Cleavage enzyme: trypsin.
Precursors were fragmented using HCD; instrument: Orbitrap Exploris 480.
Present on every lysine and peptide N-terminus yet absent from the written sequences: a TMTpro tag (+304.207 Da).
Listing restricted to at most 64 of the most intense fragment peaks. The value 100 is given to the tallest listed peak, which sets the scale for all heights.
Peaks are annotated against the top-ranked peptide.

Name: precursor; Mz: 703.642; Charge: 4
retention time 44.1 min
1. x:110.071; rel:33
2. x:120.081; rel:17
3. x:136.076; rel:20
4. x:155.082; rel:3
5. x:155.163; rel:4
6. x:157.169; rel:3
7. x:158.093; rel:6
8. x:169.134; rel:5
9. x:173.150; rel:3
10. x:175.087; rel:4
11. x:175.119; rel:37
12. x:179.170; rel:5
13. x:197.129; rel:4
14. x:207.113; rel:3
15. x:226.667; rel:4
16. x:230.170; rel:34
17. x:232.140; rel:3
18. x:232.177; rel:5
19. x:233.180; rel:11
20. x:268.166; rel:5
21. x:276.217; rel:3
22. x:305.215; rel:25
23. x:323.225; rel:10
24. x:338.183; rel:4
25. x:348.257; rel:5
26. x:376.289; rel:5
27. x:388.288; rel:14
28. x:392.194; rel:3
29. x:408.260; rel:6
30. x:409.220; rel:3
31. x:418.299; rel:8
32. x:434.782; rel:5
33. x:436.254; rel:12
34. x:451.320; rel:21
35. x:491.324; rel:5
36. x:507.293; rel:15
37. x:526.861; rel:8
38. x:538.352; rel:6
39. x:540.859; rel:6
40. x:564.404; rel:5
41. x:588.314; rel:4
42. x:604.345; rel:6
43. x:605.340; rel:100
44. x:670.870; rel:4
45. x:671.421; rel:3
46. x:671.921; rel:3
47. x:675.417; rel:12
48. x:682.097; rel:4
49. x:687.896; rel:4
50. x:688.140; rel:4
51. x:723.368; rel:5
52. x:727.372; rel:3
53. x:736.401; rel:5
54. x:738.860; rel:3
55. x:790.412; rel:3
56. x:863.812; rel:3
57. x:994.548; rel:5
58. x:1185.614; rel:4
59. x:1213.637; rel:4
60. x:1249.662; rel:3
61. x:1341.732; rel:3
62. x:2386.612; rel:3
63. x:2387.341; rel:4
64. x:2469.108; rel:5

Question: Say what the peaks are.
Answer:
- y(1) +R, 175.119
- y(2) +Y, 338.183
- y(3) +A, 409.220
- y(5) +PV, 605.340
- y(9)²⁺, 670.870
- b(1) +M, 436.254
- b(2)²⁺ +K, 434.782
- b(3)²⁺ +L, 491.324
- b(4)²⁺ +V, 540.859
- y(1)-NH3, 158.093
- y(3)-NH3, 392.194
- y(5)-NH3, 588.314
- a(1), 408.260
- int PVA, 268.166
- int DGKM, 736.401
- Y immonium, 136.076
- tag ion, 305.215

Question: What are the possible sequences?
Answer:
1. MKLVM(+15.99)EDGKMDPVAYR: 0.95

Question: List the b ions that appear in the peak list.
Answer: b1, b2, b3 and b4.

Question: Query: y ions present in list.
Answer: y1, y2, y3, y5 and y9.

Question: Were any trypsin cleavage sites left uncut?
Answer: 2 found, after K2 and K9.

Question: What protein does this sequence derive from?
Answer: Glutamine--tRNA ligase (QARS1, P47897), residues 404 to 419.